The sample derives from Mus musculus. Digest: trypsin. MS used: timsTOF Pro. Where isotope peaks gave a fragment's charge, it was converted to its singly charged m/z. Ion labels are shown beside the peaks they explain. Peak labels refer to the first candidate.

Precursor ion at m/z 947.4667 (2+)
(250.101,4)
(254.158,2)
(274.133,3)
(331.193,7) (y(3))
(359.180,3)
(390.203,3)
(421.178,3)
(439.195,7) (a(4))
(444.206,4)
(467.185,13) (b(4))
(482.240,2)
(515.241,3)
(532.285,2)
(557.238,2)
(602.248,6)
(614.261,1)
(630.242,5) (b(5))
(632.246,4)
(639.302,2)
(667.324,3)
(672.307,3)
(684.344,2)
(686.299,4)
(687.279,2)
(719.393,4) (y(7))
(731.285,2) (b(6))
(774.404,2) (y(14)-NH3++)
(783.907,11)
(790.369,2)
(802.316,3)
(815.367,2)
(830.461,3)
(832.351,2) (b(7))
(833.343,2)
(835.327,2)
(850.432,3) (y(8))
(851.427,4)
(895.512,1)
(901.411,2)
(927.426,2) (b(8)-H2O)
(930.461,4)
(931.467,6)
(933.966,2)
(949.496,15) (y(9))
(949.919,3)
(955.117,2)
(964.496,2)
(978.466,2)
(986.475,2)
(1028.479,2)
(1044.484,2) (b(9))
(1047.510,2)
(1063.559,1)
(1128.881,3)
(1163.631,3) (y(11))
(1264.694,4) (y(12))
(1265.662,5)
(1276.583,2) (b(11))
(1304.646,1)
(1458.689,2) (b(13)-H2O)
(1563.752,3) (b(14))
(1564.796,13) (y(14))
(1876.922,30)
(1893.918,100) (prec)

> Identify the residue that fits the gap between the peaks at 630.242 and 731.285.
They sit 101.043 apart, and that matches threonine (T) (residue mass 101.048).

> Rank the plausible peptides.
EAEHYTTLVMTTVSSPK
Probability correct: 99%
Alternatives: none close

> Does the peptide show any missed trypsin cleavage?
No site was missed.